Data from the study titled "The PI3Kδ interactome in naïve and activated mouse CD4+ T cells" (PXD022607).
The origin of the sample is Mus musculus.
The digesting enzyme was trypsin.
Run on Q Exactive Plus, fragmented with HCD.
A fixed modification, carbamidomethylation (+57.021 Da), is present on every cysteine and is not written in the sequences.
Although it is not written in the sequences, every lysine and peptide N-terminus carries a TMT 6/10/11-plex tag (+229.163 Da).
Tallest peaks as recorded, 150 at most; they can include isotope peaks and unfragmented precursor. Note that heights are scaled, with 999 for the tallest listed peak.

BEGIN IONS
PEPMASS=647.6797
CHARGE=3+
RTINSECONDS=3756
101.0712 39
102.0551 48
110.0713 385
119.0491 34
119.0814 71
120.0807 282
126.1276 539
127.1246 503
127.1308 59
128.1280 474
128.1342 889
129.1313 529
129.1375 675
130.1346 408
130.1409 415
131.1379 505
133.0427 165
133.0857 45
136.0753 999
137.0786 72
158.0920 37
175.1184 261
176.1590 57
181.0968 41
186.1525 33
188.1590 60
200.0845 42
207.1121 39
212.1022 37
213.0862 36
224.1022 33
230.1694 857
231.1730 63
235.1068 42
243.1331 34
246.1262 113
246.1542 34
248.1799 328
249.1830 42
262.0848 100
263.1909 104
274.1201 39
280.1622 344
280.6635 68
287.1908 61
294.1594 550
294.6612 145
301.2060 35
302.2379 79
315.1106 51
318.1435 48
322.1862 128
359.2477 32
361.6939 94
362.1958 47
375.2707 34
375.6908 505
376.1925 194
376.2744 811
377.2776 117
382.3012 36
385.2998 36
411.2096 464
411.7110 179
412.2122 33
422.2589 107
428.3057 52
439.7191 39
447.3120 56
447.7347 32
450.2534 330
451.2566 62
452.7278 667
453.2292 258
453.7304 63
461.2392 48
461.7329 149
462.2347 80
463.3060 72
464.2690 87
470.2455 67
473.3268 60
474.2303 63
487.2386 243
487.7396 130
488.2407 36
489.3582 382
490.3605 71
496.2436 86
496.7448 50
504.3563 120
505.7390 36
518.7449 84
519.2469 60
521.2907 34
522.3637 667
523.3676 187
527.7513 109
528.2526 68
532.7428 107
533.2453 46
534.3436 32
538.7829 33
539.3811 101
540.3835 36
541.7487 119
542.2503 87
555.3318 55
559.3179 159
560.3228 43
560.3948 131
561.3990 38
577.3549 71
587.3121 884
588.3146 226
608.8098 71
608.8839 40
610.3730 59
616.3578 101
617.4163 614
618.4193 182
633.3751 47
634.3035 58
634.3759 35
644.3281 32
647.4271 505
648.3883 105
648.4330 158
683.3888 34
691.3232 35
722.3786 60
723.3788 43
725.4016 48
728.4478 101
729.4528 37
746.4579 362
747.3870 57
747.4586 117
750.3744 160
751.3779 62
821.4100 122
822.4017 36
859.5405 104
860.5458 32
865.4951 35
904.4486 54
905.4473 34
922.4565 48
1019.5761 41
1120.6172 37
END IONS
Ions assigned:
y1 +K 376.27
y2 +L 489.36
y3 +A 560.39
y4 +G 617.42
y5 +E 746.46
y6 +L 859.54
y7 +C 1019.58
y8 +T 1120.62
b1 +G 287.19
b2 +Y 450.25
b3 +H 587.31
b3^2 294.16
b4 +Y 750.37
b4^2 375.69
b5 +A 821.41
b5^2 411.21
b6 +T 922.46
b6^2 461.73
b7^2 +C 541.75
b10^2 +LEG 691.32
y1-17 359.25
y5-18 728.45
b6-18 904.45
b6-18^2 452.73
b7-18^2 532.74
a2 422.26
a3 559.32
a4 722.38
internal-YA-28 207.11
internal-YA 235.11
internal-LE 243.13
internal-CL-28 246.13
internal-TC 262.08
internal-CL 274.12
imm(E) 102.06
imm(H) 110.07
imm(C(cam)) 133.04
imm(Y) 136.08
cleaved tag 230.17
reporter 126.13
reporter 127.12
reporter 127.13
reporter 128.13
reporter 128.13
reporter 129.13
reporter 129.14
reporter 130.13
reporter 130.14
reporter 131.14
imm(Y)+i 137.08
cleaved tag+i 231.17
b3^2+i 294.66
b4^2+i 376.19
y1+i 377.28
b5^2+i 411.71
b5^2+2i 412.21
b2+i 451.26
b6-18^2+i 453.23
b6-18^2+2i 453.73
b6^2+i 462.23
y2+i 490.36
b7-18^2+i 533.25
b7^2+i 542.25
a3+i 560.32
y3+i 561.40
b3+i 588.31
y4+i 618.42
a4+i 723.38
y5-18+i 729.45
y5+i 747.46
b4+i 751.38
y6+i 860.55
b6-18+i 905.45
First choice: GYHYATCLEGALK (prob. 99%)
Chemical formula: C82[13C]8H139N19[15N]2O24S; Error: -3.0 ppm; Share of listed intensity explained: 72%; Bond coverage: 12 of 12; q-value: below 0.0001; Organism: Mus musculus; Residues whose order the peaks leave open: none